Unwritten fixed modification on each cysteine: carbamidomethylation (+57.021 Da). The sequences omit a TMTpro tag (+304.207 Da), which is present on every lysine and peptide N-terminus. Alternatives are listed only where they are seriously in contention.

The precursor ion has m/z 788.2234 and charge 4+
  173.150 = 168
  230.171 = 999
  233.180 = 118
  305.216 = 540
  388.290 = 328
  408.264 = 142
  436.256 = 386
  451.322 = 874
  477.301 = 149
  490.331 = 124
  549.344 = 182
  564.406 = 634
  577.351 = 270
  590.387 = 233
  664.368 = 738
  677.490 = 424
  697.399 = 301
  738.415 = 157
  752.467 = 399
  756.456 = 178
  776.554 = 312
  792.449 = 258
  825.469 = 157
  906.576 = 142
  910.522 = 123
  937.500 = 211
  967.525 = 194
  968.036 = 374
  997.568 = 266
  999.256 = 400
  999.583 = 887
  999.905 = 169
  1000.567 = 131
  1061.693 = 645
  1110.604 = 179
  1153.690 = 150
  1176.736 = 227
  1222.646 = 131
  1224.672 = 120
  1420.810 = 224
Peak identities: y1 +K = 451.322, y2 +L = 564.406, y3 +L = 677.490, y4 +V = 776.554, y7 +GLD = 1061.693, b1 +M = 436.256, b2 +I = 549.344, b3 +D = 664.368, b5 +GK = 1153.690, b5^2 = 577.351, a1 = 408.264, cleaved tag = 305.216
Peptide: MIDGKPEYKNGLDVLLK (prob. 0.90)
Elemental formula: C119[13C]28H245N25[15N]8O38S | Explained intensity: 42% | Cleavages seen: 9 of 16 | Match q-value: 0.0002 | Precursor neutral mass: 3148.864 Da | Residues the ladder does not order: G4-K5, P6-N10, G11-D13

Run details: The sample under study is from Mus musculus. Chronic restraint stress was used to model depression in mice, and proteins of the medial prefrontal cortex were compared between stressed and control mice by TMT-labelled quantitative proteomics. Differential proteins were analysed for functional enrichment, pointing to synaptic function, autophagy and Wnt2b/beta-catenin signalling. The sample: material: medial prefrontal cortex. The peptides come from proteins digested with trypsin. Analysis was carried out on Orbitrap Fusion Lumos.